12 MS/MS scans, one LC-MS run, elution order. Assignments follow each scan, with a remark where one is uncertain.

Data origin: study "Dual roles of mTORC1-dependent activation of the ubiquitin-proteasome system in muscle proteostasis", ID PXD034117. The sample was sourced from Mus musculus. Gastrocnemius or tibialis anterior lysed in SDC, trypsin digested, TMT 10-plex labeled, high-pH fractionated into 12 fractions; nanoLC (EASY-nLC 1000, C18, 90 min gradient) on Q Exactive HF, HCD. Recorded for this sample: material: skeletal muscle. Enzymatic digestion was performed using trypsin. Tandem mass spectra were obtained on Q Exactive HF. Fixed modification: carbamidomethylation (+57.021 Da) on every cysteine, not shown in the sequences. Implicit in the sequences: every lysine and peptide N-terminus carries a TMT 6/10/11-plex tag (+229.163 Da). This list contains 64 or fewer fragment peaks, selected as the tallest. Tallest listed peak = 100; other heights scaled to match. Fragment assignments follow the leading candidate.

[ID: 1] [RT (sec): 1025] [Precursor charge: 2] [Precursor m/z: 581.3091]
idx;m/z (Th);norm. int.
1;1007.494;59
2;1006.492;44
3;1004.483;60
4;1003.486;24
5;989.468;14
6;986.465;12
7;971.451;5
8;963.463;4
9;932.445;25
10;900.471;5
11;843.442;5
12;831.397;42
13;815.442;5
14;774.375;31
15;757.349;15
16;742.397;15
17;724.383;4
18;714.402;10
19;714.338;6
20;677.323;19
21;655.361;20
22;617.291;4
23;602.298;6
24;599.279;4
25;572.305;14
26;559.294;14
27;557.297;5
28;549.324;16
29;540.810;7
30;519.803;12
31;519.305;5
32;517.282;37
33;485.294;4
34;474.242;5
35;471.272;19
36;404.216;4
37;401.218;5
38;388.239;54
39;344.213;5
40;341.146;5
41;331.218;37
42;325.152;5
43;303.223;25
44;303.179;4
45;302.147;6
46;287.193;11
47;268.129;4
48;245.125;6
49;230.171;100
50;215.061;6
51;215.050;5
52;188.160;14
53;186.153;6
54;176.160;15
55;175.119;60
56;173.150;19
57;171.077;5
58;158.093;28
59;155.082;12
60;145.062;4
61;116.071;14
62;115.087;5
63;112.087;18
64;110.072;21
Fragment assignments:
| m/z | ion |
|---|---|
| 175.12 | y1 +R |
| 677.32 | y7 |
| 774.38 | y8 +P |
| 831.40 | y9 +G |
| 331.22 | b1 +T |
| 388.24 | b2 +G |
| 485.29 | b3 +P |
| 655.36 | b5 +P[Oxidation]G |
| 742.40 | b6 +S |
| 843.44 | b7 +T |
| 900.47 | b8 +G |
| 158.09 | y1-NH3 |
| 245.13 | y2-NH3 |
| 302.15 | y3-NH3 |
| 757.35 | y8-NH3 |
| 724.38 | b6-H2O |
| 303.22 | a1 |
| 714.40 | a6 |
| 815.44 | a7 |
| 572.31 | prec-H2O^2+ |
| 268.13 | int GPP[Oxidation] |
| 325.15 | int GPP[Oxidation]G |
| 112.09 | Imm-R-NH3 |
| 230.17 | intact tag |
Putative peptide: TGPP[Oxidation]GSTGSR, probability 0.75

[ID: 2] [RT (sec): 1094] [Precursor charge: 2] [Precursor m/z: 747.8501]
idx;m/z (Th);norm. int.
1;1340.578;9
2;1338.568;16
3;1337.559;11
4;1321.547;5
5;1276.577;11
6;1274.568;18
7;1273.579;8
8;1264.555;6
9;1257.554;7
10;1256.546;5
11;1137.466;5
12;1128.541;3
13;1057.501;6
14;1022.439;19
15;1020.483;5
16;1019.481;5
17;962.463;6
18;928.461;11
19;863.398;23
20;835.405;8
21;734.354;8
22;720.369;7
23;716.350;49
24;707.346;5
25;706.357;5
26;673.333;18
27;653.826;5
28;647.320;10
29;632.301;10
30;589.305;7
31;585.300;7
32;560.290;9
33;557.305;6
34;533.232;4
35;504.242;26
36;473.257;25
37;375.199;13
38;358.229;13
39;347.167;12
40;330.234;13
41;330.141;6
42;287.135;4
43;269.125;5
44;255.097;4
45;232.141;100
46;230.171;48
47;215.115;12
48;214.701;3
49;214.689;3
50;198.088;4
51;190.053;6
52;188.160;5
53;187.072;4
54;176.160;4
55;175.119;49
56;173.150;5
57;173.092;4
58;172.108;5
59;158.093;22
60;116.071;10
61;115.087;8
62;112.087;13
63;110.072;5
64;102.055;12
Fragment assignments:
| m/z | ion |
|---|---|
| 175.12 | y1 +R |
| 232.14 | y2 +G |
| 347.17 | y3 +N[Deamidated] |
| 533.23 | y5 +GE |
| 632.30 | y6 +V |
| 1022.44 | y10 |
| 1137.47 | y11 +D |
| 358.23 | b1 +Q |
| 473.26 | b2 +D |
| 560.29 | b3 +S |
| 647.32 | b4 +S |
| 734.35 | b5 +S |
| 863.40 | b6 +E |
| 962.46 | b7 +V |
| 1019.48 | b8 +G |
| 158.09 | y1-NH3 |
| 215.12 | y2-NH3 |
| 330.14 | y3-NH3 |
| 330.23 | a1 |
| 706.36 | a5 |
| 835.41 | a6 |
| 187.07 | int GE |
| 102.06 | Imm-E |
| 112.09 | Imm-R-NH3 |
| 230.17 | intact tag |
| 1020.48 | b8 M+1 |
Putative peptide: QDSSSEVGEN[Deamidated]GR, probability 0.99
PTMs: deamidation on N10 | Explained intensity: 57% | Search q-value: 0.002

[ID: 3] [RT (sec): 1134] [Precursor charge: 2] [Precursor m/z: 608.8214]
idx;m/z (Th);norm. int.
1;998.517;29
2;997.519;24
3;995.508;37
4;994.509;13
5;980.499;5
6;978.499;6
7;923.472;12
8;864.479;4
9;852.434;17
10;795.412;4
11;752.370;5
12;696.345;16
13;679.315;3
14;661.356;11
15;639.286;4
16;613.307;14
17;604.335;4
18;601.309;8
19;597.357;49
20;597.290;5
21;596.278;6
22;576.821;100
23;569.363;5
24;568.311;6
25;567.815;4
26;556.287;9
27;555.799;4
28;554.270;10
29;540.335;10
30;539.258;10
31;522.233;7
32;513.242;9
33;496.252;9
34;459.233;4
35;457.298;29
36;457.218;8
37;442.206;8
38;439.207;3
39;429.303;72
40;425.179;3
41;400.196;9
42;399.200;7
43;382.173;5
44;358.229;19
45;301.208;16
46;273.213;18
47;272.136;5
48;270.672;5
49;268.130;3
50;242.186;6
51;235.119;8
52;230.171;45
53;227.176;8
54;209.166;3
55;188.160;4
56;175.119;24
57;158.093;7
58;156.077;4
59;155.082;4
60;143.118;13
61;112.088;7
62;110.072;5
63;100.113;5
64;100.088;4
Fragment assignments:
| m/z | ion |
|---|---|
| 175.12 | y1 +R |
| 459.23 | y4 +P[Oxidation]GN |
| 556.29 | y5 +P |
| 613.31 | y6 +G |
| 301.21 | b1 +A |
| 358.23 | b2 +G |
| 457.30 | b3 +V |
| 604.34 | b4 +M[Oxidation] |
| 661.36 | b5 +G |
| 158.09 | y1-NH3 |
| 272.14 | y2-NH3 |
| 442.21 | y4-NH3 |
| 539.26 | y5-NH3 |
| 596.28 | y6-NH3 |
| 696.35 | y7-CH4SO |
| 795.41 | y8-CH4SO |
| 852.43 | y9-CH4SO |
| 540.34 | b4-CH4SO |
| 597.36 | b5-CH4SO |
| 864.48 | b8-CH4SO |
| 273.21 | a1 |
| 429.30 | a3 |
| 576.82 | prec-CH4SO^2+ |
| 268.13 | int GPP[Oxidation] |
| 382.17 | int PP[Oxidation]GN |
| 112.09 | Imm-R-NH3 |
| 230.17 | intact tag |
Putative peptide: AGVM[Oxidation]GPP[Oxidation]GNR, probability 0.75

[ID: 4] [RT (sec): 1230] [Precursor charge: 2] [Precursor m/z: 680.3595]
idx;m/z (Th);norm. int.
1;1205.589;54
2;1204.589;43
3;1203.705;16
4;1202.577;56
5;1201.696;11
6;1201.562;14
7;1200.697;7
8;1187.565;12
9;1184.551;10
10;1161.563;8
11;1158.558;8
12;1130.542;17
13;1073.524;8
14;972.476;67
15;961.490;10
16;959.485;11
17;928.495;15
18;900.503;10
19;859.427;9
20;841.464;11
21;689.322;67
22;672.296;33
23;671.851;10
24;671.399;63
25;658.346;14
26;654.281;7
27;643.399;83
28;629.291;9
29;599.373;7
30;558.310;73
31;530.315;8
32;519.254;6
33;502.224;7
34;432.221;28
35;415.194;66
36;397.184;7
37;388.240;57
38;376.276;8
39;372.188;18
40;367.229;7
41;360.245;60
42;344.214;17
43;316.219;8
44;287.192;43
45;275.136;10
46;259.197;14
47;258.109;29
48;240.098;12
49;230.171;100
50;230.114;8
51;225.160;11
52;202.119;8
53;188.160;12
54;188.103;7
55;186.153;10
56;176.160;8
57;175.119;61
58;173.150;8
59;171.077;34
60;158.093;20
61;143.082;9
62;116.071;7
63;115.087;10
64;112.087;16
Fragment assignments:
| m/z | ion |
|---|---|
| 175.12 | y1 +R |
| 432.22 | y4 +P[Oxidation]GS |
| 519.25 | y5 +S |
| 689.32 | y7 +P[Oxidation]G |
| 859.43 | y9 +GI |
| 972.48 | y10 +P[Oxidation] |
| 1073.52 | y11 +T |
| 287.19 | b1 +G |
| 388.24 | b2 +T |
| 558.31 | b4 +P[Oxidation]G |
| 671.40 | b5 +I |
| 841.46 | b7 +P[Oxidation]G |
| 928.50 | b8 +S |
| 158.09 | y1-NH3 |
| 415.19 | y4-NH3 |
| 502.22 | y5-NH3 |
| 672.30 | y7-NH3 |
| 259.20 | a1 |
| 360.25 | a2 |
| 530.32 | a4 |
| 643.40 | a5 |
| 900.50 | a8 |
| 671.85 | prec-NH3^2+ |
| 143.08 | int P[Oxidation]G-CO |
| 171.08 | int P[Oxidation]G |
| 240.10 | int P[Oxidation]GS-H2O |
| 258.11 | int P[Oxidation]GS |
| 112.09 | Imm-R-NH3 |
| 230.17 | intact tag |
Putative peptide: GTP[Oxidation]GIP[Oxidation]GSP[Oxidation]GSR, probability 0.75

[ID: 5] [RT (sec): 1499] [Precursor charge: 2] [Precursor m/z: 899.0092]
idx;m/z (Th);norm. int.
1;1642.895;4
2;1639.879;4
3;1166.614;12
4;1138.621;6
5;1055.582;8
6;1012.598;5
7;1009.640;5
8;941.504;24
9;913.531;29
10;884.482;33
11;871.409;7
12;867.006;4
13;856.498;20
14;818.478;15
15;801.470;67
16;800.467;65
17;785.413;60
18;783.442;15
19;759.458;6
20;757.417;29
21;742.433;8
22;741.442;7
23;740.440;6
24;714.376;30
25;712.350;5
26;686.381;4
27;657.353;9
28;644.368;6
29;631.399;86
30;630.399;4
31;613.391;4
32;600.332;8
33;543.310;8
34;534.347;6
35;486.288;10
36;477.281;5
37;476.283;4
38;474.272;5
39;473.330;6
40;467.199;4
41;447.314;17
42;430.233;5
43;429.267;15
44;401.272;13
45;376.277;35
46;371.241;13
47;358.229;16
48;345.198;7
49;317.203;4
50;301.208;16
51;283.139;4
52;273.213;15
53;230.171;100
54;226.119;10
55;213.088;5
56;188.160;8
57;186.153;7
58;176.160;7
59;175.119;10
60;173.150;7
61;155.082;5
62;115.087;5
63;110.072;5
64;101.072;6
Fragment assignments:
| m/z | ion |
|---|---|
| 376.28 | y1 +K |
| 447.31 | y2 +A |
| 534.35 | y3 +S |
| 631.40 | y4 +P |
| 759.46 | y5 +Q |
| 913.53 | y7 +GP |
| 1012.60 | y8 +V |
| 301.21 | b1 +A |
| 358.23 | b2 +G |
| 429.27 | b3 +A |
| 486.29 | b4 +G |
| 543.31 | b5 +G |
| 600.33 | b6 +G |
| 657.35 | b7 +G |
| 714.38 | b8 +G |
| 785.41 | b9 +A |
| 884.48 | b10 +V |
| 941.50 | b11 +G |
| 1166.61 | b13 +PQ |
| 613.39 | y4-H2O |
| 741.44 | y5-H2O |
| 742.43 | y5-NH3 |
| 273.21 | a1 |
| 401.27 | a3 |
| 686.38 | a8 |
| 757.42 | a9 |
| 1138.62 | a13 |
| 155.08 | int GP |
| 226.12 | int PQ |
| 283.14 | int GPQ |
| 101.07 | Imm-Q |
| 230.17 | intact tag |
Putative peptide: AGAGGGGGAVGPQPSAK, probability 0.99
PTMs: only the fixed ones | Explained intensity: 65% | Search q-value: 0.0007

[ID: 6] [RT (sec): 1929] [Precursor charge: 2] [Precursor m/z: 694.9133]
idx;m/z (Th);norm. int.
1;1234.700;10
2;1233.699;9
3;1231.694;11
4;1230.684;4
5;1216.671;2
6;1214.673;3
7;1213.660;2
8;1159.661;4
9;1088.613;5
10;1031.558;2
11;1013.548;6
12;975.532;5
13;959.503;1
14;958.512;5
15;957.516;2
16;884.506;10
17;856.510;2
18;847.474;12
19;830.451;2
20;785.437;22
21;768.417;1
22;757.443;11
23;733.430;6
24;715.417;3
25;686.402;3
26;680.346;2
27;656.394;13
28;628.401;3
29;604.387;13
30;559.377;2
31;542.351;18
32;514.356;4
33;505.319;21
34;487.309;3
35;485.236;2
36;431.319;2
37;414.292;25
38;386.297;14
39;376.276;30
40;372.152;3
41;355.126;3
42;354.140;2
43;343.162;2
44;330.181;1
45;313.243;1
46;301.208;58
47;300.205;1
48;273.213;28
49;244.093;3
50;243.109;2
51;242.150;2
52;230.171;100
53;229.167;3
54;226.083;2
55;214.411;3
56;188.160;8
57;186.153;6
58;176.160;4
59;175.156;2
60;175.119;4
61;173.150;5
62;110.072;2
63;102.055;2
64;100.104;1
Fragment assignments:
| m/z | ion |
|---|---|
| 376.28 | y1 +K |
| 505.32 | y2 +E |
| 604.39 | y3 +V |
| 733.43 | y4 +E |
| 847.47 | y5 +N |
| 975.53 | y6 +Q |
| 1088.61 | y7 +I |
| 301.21 | b1 +A |
| 414.29 | b2 +I |
| 542.35 | b3 +Q |
| 656.39 | b4 +N |
| 785.44 | b5 +E |
| 884.51 | b6 +V |
| 1013.55 | b7 +E |
| 487.31 | y2-H2O |
| 715.42 | y4-H2O |
| 830.45 | y5-NH3 |
| 957.52 | y6-H2O |
| 958.51 | y6-NH3 |
| 768.42 | b5-NH3 |
| 273.21 | a1 |
| 386.30 | a2 |
| 514.36 | a3 |
| 628.40 | a4 |
| 757.44 | a5 |
| 856.51 | a6 |
| 686.40 | prec-NH3^2+ |
| 226.08 | int NE-H2O |
| 242.15 | int IQ |
| 243.11 | int QN |
| 244.09 | int NE |
| 343.16 | int NEV |
| 354.14 | int QNE-H2O |
| 372.15 | int QNE |
| 485.24 | int IQNE |
| 102.06 | Imm-E |
| 230.17 | intact tag |
Putative peptide: AIQNEVEK, probability 0.99
PTMs: only the fixed ones | Explained intensity: 82% | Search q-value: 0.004 | Cleavage: one end was not made by the enzyme

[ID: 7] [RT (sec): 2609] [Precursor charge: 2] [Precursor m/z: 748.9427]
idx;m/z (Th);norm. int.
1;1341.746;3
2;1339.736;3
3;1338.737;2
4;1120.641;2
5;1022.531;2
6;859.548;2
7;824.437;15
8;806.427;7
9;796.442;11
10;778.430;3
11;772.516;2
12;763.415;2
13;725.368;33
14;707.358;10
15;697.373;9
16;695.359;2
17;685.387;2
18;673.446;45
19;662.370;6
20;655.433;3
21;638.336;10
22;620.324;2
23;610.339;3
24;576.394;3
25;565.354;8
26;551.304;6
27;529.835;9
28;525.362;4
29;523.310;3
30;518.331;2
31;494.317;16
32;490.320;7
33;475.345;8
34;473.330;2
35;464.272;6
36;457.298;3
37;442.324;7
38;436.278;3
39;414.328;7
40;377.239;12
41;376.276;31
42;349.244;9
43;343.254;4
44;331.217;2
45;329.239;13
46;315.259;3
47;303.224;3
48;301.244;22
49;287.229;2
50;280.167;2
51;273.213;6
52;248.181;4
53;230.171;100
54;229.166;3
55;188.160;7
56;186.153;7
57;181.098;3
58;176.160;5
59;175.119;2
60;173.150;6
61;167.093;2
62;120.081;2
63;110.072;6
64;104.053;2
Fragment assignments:
| m/z | ion |
|---|---|
| 376.28 | y1 +K |
| 475.35 | y2 +V |
| 576.39 | y3 +T |
| 673.45 | y4 +P |
| 772.52 | y5 +V |
| 859.55 | y6 +S |
| 1120.64 | y9 +SSS |
| 377.24 | b1 +F |
| 464.27 | b2 +S |
| 551.30 | b3 +S |
| 638.34 | b4 +S |
| 725.37 | b5 +S |
| 824.44 | b6 +V |
| 1022.53 | b8 +PT |
| 655.43 | y4-H2O |
| 620.32 | b4-H2O |
| 707.36 | b5-H2O |
| 806.43 | b6-H2O |
| 349.24 | a1 |
| 436.28 | a2 |
| 523.31 | a3 |
| 610.34 | a4 |
| 697.37 | a5 |
| 796.44 | a6 |
| 120.08 | Imm-F |
| 230.17 | intact tag |
Putative peptide: FSSSSVPTVK, probability 0.99
PTMs: only the fixed ones | Explained intensity: 64% | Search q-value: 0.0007 | Cleavage: one end was not made by the enzyme

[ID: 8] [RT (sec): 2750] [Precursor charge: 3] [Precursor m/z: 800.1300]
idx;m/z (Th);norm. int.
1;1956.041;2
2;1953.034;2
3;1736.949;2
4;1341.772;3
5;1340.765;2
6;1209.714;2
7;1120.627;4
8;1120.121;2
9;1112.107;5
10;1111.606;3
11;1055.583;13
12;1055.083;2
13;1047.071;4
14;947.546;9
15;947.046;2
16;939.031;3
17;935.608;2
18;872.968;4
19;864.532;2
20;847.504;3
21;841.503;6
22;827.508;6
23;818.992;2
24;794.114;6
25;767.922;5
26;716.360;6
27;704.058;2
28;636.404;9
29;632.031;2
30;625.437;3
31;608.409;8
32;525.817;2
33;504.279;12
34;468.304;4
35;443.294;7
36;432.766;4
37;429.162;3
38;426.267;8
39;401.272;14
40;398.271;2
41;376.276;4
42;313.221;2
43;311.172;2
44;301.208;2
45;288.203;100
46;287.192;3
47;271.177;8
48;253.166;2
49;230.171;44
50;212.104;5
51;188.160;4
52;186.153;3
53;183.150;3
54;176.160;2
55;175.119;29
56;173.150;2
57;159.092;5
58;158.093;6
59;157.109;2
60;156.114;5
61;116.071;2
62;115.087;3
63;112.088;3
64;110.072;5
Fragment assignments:
| m/z | ion |
|---|---|
| 175.12 | y1 +R |
| 288.20 | y2 +L |
| 504.28 | y4 +TD |
| 716.36 | y6 +PD |
| 1055.58 | y16^2+ |
| 704.06 | y16^3+ |
| 287.19 | b1 +G |
| 443.29 | b2 +R |
| 864.53 | b6 |
| 432.77 | b6^2+ |
| 525.82 | b8^2+ +VS |
| 947.05 | b13^2+ |
| 1055.08 | b15^2+ +TD |
| 157.11 | y1-H2O |
| 158.09 | y1-NH3 |
| 271.18 | y2-NH3 |
| 1047.07 | y16-NH3^2+ |
| 426.27 | b2-NH3 |
| 636.40 | b4-NH3 |
| 847.50 | b6-NH3 |
| 212.10 | int PN |
| 311.17 | int PNV |
| 429.16 | int PDTD |
| 112.09 | Imm-R-NH3 |
| 159.09 | Imm-W |
| 230.17 | intact tag |
| 947.55 | b13^2+ M+1 |
Putative peptide: GRPIPNVSWSKPDTDLR at M+2, probability 0.99
PTMs: only the fixed ones | Explained intensity: 69% | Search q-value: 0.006

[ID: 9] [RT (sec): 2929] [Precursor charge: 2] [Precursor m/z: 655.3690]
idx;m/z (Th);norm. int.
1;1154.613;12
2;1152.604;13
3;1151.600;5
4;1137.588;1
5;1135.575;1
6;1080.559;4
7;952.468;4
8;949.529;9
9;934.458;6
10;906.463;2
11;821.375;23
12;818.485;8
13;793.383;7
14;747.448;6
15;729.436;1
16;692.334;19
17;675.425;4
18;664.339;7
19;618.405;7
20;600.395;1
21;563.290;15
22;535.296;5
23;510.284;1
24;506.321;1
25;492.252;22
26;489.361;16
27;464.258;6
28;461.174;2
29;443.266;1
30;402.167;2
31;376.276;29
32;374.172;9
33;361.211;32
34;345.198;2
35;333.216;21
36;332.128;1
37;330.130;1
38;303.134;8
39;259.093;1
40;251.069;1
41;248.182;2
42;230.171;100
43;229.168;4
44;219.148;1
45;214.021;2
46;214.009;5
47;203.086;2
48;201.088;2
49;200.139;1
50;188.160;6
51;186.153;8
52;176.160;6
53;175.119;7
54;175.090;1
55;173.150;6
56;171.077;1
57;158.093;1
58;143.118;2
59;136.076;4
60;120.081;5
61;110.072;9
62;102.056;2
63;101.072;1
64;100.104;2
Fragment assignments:
| m/z | ion |
|---|---|
| 376.28 | y1 +K |
| 489.36 | y2 +L |
| 618.41 | y3 +E |
| 747.45 | y4 +E |
| 818.49 | y5 +A |
| 949.53 | y6 +M |
| 361.21 | b1 +M |
| 492.25 | b2 +M |
| 563.29 | b3 +A |
| 692.33 | b4 +E |
| 821.38 | b5 +E |
| 934.46 | b6 +L |
| 600.40 | y3-H2O |
| 729.44 | y4-H2O |
| 333.22 | a1 |
| 464.26 | a2 |
| 535.30 | a3 |
| 664.34 | a4 |
| 793.38 | a5 |
| 906.46 | a6 |
| 175.09 | int MA-CO |
| 201.09 | int AE |
| 203.09 | int MA |
| 259.09 | int EE |
| 330.13 | int AEE |
| 332.13 | int MAE |
| 461.17 | int MAEE |
| 102.06 | Imm-E |
| 230.17 | intact tag |
Putative peptide: MMAEELK, probability 0.99
PTMs: only the fixed ones | Explained intensity: 72% | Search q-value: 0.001 | Cleavage: one end was not made by the enzyme

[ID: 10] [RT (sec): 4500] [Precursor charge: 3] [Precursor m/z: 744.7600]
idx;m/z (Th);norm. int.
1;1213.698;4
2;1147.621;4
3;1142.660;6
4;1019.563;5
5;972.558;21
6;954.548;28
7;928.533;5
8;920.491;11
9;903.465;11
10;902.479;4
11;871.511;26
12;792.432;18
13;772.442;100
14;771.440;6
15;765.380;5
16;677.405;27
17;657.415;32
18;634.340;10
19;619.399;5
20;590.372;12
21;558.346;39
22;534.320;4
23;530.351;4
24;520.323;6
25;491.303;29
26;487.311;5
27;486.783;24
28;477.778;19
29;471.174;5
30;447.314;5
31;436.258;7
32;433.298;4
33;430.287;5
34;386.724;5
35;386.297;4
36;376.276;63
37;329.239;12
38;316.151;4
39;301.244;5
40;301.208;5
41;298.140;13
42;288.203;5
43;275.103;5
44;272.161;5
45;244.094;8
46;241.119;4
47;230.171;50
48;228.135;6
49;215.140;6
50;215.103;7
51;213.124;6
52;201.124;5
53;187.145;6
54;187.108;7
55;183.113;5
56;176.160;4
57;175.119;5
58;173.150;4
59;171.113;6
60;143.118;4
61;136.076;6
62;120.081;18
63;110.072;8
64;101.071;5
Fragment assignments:
| m/z | ion |
|---|---|
| 376.28 | y1 +K |
| 491.30 | y2 +D |
| 590.37 | y3 +V |
| 677.41 | y4 +S |
| 792.43 | y5 +N[Deamidated] |
| 920.49 | y6 +Q |
| 1019.56 | y7 +V |
| 1147.62 | y9 +GA |
| 329.24 | b1 +V |
| 430.29 | b2 +T |
| 487.31 | b3 +G |
| 558.35 | b4 +A |
| 657.42 | b5 +V |
| 772.44 | b6 +D |
| 871.51 | b7 +V |
| 972.56 | b8 +T |
| 1142.66 | b10 +LG |
| 1213.70 | b11 +A |
| 902.48 | y6-H2O |
| 903.47 | y6-NH3 |
| 954.55 | b8-H2O |
| 301.24 | a1 |
| 530.35 | a4 |
| 143.12 | int AV-CO |
| 171.11 | int AV |
| 183.11 | int VT-H2O |
| 187.11 | int SV |
| 187.15 | int TL-CO |
| 201.12 | int VT |
| 215.10 | int VD |
| 215.14 | int TL |
| 228.14 | int VQ |
| 244.09 | int QN[Deamidated] |
| 272.16 | int TLG |
| 298.14 | int DVT-H2O |
| 316.15 | int DVT |
| 101.07 | Imm-Q |
| 230.17 | intact tag |
Putative peptide: VTGAVDVTLGAVQN[Deamidated]SVDK, probability 0.99
PTMs: deamidation on N14 | Explained intensity: 77% | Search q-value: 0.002

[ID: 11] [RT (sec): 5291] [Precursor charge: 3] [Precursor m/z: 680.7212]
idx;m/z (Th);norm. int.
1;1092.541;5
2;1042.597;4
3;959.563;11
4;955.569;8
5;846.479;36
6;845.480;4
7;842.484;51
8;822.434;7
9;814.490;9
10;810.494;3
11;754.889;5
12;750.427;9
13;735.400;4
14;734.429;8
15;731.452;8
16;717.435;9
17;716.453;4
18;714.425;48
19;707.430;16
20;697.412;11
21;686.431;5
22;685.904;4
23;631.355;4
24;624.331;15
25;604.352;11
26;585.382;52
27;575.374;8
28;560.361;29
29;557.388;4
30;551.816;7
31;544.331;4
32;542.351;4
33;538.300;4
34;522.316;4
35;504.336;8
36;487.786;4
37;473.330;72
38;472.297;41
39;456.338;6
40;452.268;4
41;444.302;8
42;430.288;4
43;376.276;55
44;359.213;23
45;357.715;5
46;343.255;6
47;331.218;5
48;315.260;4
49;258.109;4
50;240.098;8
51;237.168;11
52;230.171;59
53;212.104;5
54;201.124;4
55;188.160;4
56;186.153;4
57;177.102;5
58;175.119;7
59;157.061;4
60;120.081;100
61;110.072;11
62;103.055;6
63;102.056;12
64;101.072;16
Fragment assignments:
| m/z | ion |
|---|---|
| 376.28 | y1 +K |
| 473.33 | y2 +P |
| 237.17 | y2^2+ |
| 560.36 | y3 +S |
| 707.43 | y4 +F |
| 359.21 | b1 +Q[Deamidated] |
| 472.30 | b2 +I |
| 585.38 | b3 +I |
| 714.43 | b4 +E |
| 842.48 | b5 +Q |
| 955.57 | b6 +L |
| 1042.60 | b7 +S |
| 542.35 | y3-H2O |
| 331.22 | a1 |
| 444.30 | a2 |
| 557.39 | a3 |
| 686.43 | a4 |
| 814.49 | a5 |
| 201.12 | int LS |
| 240.10 | int EQ-H2O |
| 258.11 | int EQ |
| 101.07 | Imm-Q |
| 102.06 | Imm-E |
| 120.08 | Imm-F |
| 230.17 | intact tag |
Putative peptide: Q[Deamidated]IIEQLSSGFFSPK, probability 0.99
PTMs: deamidation on Q1 | Explained intensity: 70% | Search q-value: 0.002

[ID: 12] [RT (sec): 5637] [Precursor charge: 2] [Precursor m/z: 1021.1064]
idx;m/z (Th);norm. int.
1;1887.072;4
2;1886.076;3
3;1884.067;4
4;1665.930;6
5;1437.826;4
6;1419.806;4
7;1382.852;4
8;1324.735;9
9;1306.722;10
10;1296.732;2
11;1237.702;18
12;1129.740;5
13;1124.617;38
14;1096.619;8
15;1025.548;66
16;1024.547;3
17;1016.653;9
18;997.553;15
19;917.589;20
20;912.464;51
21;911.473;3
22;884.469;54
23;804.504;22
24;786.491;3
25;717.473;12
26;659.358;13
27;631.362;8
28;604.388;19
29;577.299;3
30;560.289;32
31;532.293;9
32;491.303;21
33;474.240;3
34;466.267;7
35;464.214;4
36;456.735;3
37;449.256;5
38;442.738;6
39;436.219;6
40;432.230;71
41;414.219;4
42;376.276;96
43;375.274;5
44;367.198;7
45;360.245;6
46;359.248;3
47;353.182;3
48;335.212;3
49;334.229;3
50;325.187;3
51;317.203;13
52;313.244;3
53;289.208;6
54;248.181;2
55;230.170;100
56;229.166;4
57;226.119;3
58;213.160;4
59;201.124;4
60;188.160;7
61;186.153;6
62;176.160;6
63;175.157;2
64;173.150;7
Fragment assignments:
| m/z | ion |
|---|---|
| 376.28 | y1 +K |
| 491.30 | y2 +D |
| 604.39 | y3 +L |
| 717.47 | y4 +L |
| 804.50 | y5 +S |
| 917.59 | y6 +L |
| 1016.65 | y7 +V |
| 1129.74 | y8 +L |
| 1382.85 | y11 +N[Ammonia-loss]GV |
| 317.20 | b1 +S |
| 432.23 | b2 +D |
| 560.29 | b3 +Q |
| 659.36 | b4 +V |
| 912.46 | b7 +N[Ammonia-loss]GV |
| 1025.55 | b8 +L |
| 1124.62 | b9 +V |
| 1237.70 | b10 +L |
| 1324.74 | b11 +S |
| 1437.83 | b12 +L |
| 1665.93 | b14 +LD |
| 359.25 | y1-NH3 |
| 786.49 | y5-H2O |
| 414.22 | b2-H2O |
| 1306.72 | b11-H2O |
| 1419.81 | b12-H2O |
| 289.21 | a1 |
| 532.29 | a3 |
| 631.36 | a4 |
| 884.47 | a7 |
| 997.55 | a8 |
| 1096.62 | a9 |
| 1296.73 | a11 |
| 201.12 | int LS |
| 213.16 | int VL |
| 353.18 | int VN[Ammonia-loss]GV |
| 367.20 | int N[Ammonia-loss]GVL |
| 230.17 | intact tag |
Putative peptide: SDQVN[Ammonia-loss]GVLVLSLLDK, probability 0.70